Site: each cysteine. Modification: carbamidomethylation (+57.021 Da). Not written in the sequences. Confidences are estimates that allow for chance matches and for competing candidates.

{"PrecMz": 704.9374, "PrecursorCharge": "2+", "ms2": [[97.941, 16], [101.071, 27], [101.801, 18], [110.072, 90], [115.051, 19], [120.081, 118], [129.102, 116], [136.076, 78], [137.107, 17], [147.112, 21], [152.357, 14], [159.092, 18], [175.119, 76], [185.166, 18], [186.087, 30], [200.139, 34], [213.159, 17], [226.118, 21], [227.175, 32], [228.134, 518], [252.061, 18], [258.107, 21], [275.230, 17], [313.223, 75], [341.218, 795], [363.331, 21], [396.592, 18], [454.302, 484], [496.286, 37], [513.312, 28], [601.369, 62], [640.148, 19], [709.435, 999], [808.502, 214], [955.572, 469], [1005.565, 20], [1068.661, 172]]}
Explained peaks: none made
Leading candidate: unidentified
Measured neutral mass: 1407.860 Da

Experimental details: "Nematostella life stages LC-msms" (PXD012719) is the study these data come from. Derived from Nematostella vectensis. Digestion enzyme: trypsin. Spectra were acquired on Q Exactive. These are deconvoluted peaks, so an ion of higher charge, the precursor included, can appear at its 1+ m/z.